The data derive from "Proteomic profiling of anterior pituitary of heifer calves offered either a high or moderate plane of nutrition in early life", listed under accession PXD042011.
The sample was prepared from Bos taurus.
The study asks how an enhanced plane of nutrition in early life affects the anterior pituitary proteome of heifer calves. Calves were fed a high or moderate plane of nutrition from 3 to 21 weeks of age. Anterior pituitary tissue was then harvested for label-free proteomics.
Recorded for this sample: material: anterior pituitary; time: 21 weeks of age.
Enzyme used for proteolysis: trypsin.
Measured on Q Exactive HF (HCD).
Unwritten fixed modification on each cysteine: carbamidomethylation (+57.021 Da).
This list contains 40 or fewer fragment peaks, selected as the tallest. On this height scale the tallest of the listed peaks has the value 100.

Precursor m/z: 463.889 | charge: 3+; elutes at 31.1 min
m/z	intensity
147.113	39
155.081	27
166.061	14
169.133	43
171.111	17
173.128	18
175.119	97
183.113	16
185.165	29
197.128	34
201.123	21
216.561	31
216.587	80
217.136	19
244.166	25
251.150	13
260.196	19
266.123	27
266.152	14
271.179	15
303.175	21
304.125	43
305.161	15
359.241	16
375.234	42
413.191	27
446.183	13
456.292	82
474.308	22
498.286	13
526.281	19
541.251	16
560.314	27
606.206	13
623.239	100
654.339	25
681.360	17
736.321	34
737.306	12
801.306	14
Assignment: GAHFIQLCCQR
Certainty: high
Formula: C58H92N20O16S2; Theoretical neutral mass: 1388.6442 Da; Share of listed intensity explained: 33%; Taxon: Bos taurus; Precursor neutral mass: 1388.645 Da
Explained peaks:
147.113	39	unknown
155.081	27	unknown
166.061	14	unknown
169.133	43	unknown
171.111	17	unknown
173.128	18	unknown
175.119	97	y1
183.113	16	unknown
185.165	29	unknown
197.128	34	unknown
201.123	21	unknown
216.561	31	unknown
216.587	80	unknown
217.136	19	unknown
244.166	25	unknown
251.150	13	unknown
260.196	19	unknown
266.123	27	b3
266.152	14	unknown
271.179	15	unknown
303.175	21	y2
304.125	43	unknown
305.161	15	unknown
359.241	16	unknown
375.234	42	unknown
413.191	27	b4
446.183	13	y3-NH3
456.292	82	unknown
474.308	22	unknown
498.286	13	a5
526.281	19	b5
541.251	16	unknown
560.314	27	unknown
606.206	13	y4-NH3
623.239	100	y4
654.339	25	b6
681.360	17	unknown
736.321	34	y5
737.306	12	unknown
801.306	14	unknown